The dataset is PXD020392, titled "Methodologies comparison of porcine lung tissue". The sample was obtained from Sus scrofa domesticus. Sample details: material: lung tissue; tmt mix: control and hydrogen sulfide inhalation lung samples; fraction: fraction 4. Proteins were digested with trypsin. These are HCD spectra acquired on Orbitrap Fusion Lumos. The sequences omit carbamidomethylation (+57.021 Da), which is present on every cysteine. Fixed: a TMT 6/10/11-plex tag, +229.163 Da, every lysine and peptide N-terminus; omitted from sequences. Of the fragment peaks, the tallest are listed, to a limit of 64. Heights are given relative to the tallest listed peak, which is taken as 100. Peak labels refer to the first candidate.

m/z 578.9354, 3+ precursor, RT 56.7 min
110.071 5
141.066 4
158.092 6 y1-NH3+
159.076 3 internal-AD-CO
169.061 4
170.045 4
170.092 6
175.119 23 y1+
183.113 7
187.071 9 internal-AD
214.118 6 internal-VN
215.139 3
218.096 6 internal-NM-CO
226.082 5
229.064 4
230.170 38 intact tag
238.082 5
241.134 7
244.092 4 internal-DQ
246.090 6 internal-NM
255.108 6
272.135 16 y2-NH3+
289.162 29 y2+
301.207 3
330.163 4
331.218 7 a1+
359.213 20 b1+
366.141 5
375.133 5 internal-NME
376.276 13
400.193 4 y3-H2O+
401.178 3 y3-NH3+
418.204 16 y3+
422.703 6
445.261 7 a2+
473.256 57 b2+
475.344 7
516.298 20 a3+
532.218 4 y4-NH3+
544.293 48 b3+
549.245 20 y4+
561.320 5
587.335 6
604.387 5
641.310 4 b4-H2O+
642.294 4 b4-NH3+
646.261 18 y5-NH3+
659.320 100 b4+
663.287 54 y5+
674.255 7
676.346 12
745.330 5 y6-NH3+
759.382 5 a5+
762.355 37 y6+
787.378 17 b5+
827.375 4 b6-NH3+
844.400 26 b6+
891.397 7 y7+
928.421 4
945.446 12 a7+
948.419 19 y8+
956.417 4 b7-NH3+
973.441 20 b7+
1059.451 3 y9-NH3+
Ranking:
#1 ENADQGEVNMENR - 99%
Mods: only the fixed ones; Formula: C65[13C]4H112N21[15N]O28S; Calculated mass: 1733.7842 Da; Intensity explained: 83%; Cleavages seen: 12 of 12